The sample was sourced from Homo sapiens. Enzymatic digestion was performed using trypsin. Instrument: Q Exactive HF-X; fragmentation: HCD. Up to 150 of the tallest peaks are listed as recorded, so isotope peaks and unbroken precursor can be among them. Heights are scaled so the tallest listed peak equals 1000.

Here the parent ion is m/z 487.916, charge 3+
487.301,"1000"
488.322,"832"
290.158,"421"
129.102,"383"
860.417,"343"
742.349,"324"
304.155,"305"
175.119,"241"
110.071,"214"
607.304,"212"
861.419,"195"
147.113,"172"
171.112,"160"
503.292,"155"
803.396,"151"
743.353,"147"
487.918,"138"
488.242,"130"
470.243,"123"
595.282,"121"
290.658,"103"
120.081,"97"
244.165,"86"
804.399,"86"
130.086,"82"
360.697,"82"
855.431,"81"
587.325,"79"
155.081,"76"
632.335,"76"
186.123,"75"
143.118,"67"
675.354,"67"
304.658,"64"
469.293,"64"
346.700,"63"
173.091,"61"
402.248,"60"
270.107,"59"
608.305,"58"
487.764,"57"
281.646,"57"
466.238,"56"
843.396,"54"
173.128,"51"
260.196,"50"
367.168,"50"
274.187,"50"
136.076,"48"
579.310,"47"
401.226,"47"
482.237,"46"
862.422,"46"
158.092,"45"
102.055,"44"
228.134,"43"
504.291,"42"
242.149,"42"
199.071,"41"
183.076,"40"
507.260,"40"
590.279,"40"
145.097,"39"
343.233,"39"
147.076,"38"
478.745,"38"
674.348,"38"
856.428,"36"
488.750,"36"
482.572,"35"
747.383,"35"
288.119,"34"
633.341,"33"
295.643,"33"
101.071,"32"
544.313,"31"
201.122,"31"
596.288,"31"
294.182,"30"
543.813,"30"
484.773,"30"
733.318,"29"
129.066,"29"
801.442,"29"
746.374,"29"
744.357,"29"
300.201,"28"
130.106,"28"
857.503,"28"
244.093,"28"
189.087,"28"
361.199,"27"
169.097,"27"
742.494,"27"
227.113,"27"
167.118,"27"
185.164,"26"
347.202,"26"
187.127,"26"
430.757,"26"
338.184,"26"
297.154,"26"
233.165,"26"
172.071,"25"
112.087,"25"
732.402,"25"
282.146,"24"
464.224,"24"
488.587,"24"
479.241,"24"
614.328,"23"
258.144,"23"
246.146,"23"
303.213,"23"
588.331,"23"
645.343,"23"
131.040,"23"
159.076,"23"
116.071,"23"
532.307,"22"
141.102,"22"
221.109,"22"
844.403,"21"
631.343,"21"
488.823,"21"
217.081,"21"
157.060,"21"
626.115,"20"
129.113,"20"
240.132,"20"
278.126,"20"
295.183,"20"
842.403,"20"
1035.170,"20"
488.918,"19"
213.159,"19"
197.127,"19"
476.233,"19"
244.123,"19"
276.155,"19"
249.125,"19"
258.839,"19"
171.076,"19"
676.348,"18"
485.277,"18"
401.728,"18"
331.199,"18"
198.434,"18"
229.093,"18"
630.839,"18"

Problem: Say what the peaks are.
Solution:
y1: 175.119
y2: 338.184
y3: 466.238
y4: 595.282
y5: 742.349
y6: 855.431
b4: 470.243
b5: 607.304
b5^2+: 304.155
b6^2+: 360.697
y1-NH3: 158.092
b4-NH3^2+: 227.113
b5-NH3: 590.279
b5-NH3^2+: 295.643
a5: 579.310
precursor-NH3^3+: 482.237
precursor^3+: 487.918
Q immonium: 101.071
E immonium: 102.055
H immonium: 110.071
R-NH3 immonium: 112.087
F immonium: 120.081
R immonium: 129.113
Y immonium: 136.076
b5^2+ isotope: 304.658
b6^2+ isotope: 361.199
precursor-NH3^3+ isotope: 482.572
y4 isotope: 596.288
b5 isotope: 608.305
y5 isotope: 743.353
y5 2nd isotope: 744.357
y6 isotope: 856.428

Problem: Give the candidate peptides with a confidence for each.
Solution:
  ARQNHLFEQYR, 0.99